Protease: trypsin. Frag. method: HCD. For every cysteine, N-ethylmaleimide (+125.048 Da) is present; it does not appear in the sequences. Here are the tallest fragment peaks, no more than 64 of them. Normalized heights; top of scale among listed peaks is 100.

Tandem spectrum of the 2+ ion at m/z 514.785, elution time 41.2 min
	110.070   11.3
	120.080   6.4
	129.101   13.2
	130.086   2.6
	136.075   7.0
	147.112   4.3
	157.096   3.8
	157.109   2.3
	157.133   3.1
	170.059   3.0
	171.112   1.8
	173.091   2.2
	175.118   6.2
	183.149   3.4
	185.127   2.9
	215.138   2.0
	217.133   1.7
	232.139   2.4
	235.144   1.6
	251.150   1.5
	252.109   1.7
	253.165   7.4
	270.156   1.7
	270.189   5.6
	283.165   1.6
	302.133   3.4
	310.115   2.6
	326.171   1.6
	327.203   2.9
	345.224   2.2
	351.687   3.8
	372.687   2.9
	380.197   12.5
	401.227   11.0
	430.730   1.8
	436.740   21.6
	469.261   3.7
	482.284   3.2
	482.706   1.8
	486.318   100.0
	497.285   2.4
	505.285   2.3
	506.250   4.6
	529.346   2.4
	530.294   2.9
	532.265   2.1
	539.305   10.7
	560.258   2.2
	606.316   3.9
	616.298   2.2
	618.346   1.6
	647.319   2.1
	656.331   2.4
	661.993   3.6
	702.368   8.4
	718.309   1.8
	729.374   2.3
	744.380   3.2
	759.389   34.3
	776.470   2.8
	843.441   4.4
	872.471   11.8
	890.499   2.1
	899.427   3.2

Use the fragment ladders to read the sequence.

Charge 2+ and m/z 514.785 put the neutral mass of the precursor at 1027.555 Da.

y ions read from the C-terminal end; the starting point is water plus a proton (19.018):
y1 175.118: +156.100 = R
y2 232.139: +57.021 = G
y3 345.224: +113.085 = L/I
y4 482.284: +137.060 = H
y5 539.305: +57.021 = G
y6 702.368: +163.063 = Y
y7 759.389: +57.021 = G
y8 872.471: +113.082 = L/I
Step from the last y ion to MH+: 156.09 = a gap (could be R, or G + V, in either order)

b series from the N-terminal end, starting value H+ (1.007):
b(n) 157.096: +156.089 = a gap (could be R, or G + V, in either order)
b(n) 327.203: +170.107 = a gap (could be A + V, or G + L/I, in either order)

Combined: (156.089 Da)LGYGHLGR. These steps give only the mass of each gap. Read L as L or I.

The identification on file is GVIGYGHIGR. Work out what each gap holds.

The gap of 156.089 is GV, calculated 156.090.
The whole peptide comes to 1027.556 Da, against 1027.555 measured.

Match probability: 0.99
Peaks accounted for: 759.389 = y7, 436.740 = y8²⁺, 129.101 = a2, 380.197 = y7²⁺, 872.471 = y8, 110.070 = imm. H, 539.305 = y5, 702.368 = y6, 136.075 = imm. Y, 175.118 = y1, 157.096 = b2, 351.687 = y6²⁺, 482.284 = y4, 327.203 = b4, 232.139 = y2, 157.109 = y1-H2O, 345.224 = y3, 270.156 = y5²⁺